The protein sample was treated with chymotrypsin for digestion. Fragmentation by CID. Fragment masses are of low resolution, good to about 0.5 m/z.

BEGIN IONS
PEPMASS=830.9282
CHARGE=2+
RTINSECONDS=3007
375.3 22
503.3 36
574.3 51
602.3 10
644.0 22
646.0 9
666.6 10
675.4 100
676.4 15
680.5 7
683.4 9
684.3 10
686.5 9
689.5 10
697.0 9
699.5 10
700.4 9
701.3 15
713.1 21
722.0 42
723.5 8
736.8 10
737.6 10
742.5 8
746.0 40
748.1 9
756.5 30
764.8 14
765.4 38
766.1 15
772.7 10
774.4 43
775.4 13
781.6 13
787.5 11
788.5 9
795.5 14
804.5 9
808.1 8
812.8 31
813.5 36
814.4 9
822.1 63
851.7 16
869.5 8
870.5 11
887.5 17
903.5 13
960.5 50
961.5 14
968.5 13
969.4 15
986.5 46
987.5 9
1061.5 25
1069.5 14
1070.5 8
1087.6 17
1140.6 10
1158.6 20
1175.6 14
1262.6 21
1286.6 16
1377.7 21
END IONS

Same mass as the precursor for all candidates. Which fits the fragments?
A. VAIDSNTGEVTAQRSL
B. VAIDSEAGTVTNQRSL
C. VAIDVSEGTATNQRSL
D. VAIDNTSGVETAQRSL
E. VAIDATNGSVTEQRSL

A

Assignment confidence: 99%
Fragment matches: y3 at 375.3, y4 at 503.3, y5 at 574.3, y6 at 675.4, y7 at 774.4, y8 at 903.5, y9 at 960.5, y10 at 1061.5, y11 at 1175.6, y12 at 1262.6, y13 at 1377.7, y13(2+) at 689.5, y14(2+) at 746.0, y15(2+) at 781.6, b7 at 701.3, b9 at 887.5, b10 at 986.5, b11 at 1087.6, b12 at 1158.6, b13 at 1286.6, b14(2+) at 722.0, b15(2+) at 765.4, y7-18 at 756.5, y13-18(2+) at 680.5, b7-18 at 683.4, b7-17 at 684.3, b9-18 at 869.5, b9-17 at 870.5, b10-18 at 968.5, b10-17 at 969.4, b11-18 at 1069.5, b12-18 at 1140.6, parent-18(2+) at 822.1, y6 M+1 at 676.4, y7 M+1 at 775.4, y9 M+1 at 961.5, b10 M+1 at 987.5